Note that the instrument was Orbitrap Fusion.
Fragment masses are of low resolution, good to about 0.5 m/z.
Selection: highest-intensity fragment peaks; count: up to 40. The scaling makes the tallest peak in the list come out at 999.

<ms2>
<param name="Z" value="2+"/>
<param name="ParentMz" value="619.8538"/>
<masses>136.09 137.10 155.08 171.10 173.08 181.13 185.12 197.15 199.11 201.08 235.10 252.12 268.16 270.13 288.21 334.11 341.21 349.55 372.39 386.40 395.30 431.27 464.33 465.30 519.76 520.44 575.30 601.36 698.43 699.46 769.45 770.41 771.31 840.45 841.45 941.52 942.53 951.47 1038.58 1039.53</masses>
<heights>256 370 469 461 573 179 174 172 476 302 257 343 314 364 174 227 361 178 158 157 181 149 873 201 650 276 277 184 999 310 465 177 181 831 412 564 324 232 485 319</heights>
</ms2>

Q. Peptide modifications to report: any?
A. Affirmative: a heavy SILAC label on K12.

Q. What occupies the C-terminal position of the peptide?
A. It is lysine (K).

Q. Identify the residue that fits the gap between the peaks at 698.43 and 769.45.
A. With a residue mass of 71.04, alanine (A) matches the gap of 71.02.

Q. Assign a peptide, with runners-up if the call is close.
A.
#1 AEPTAAPHPVLK(+8) (0.99)

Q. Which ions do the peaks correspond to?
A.
137.10	y1-H2O
155.08	y1
173.08	a2
201.08	b2
268.16	y2
270.13	a3
349.55	y6^2+
464.33	y4
465.30	y4 isotope
519.76	y10^2+
575.30	y11-H2O^2+
601.36	y5
698.43	y6
699.46	y6 isotope
769.45	y7
770.41	y7 isotope
840.45	y8
841.45	y8 isotope
941.52	y9
942.53	y9 isotope
1038.58	y10
1039.53	y10 isotope

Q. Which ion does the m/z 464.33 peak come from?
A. m/z 464.33 is assigned as y4, that is, the last 4 residues (PVLK), charge 1+.

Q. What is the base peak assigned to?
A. Ion y6 is the peak at m/z 698.43: the last 6 residues (PHPVLK), charge 1+.

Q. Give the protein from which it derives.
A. Transcriptional repressor p66-alpha (GATAD2A, Q86YP4), residues 488 to 499.